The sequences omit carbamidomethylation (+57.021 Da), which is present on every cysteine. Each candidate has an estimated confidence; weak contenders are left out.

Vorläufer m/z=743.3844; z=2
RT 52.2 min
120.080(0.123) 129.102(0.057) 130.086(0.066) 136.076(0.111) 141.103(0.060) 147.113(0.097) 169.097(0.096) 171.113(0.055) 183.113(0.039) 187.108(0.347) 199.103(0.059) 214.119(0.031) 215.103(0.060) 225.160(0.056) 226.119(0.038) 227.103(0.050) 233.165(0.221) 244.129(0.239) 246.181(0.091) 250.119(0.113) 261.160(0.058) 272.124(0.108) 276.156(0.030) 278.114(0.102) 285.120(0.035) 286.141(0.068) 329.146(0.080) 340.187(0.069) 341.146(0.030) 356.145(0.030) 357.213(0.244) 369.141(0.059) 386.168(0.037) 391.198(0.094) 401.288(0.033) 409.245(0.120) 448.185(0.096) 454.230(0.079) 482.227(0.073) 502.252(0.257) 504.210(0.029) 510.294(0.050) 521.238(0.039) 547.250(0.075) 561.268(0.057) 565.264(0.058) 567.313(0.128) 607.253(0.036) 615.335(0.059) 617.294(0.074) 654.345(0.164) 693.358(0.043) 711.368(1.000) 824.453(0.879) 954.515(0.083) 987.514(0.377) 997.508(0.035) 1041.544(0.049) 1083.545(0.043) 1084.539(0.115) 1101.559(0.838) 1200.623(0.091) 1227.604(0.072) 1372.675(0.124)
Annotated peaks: 147.113 is y1 +K, 246.181 is y2 +V, 409.245 is y3 +Y, 510.294 is y4 +T, 567.313 is y5 +G, 654.345 is y6 +S, 711.368 is y7 +G, 824.453 is y8 +L, 987.514 is y9 +Y, 1101.559 is y10 +N, 1200.623 is y11 +V, 1372.675 is y13 +GN[Deamidated], 171.113 is b2 +IG, 286.141 is b3 +N[Deamidated], 129.102 is y1-H2O, 130.086 is y1-NH3, 693.358 is y7-H2O, 1083.545 is y10-H2O, 1084.539 is y10-NH3, 482.227 is b5-NH3, 187.108 is internal N[Deamidated]V-CO, 214.119 is internal VN, 215.103 is internal N[Deamidated]V, 250.119 is internal NY-CO, 272.124 is internal GN[Deamidated]V, 278.114 is internal NY, 329.146 is internal N[Deamidated]VN, 386.168 is internal GN[Deamidated]VN, 391.198 is internal NYL, 136.076 is imm Y
Sequences that fit:
1. IGN[Deamidated]VNYLGSGTYVK	99%
Theoretical neutral mass: 1484.7511 Da
Precursor mass error: +2.1 ppm
Share of listed intensity explained: 68%
Backbone bonds with an ion: 13 of 13
From protein: NAD(P)-dependent alcohol dehydrogenase (adh, A0A0B7H1Q9)
Position in protein: 262-275
Precursor neutral mass: 1484.754 Da
Residues the ladder does not order: none

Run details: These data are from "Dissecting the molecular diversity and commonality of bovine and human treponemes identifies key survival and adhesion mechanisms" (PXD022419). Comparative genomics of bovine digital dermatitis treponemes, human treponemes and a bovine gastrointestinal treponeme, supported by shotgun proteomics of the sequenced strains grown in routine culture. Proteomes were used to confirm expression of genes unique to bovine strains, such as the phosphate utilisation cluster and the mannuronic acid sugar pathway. Recorded for this sample: organism: Treponema phagedenis; material: cell pellet. The sample was digested using trypsin. Measurements were performed with Q Exactive as the instrument.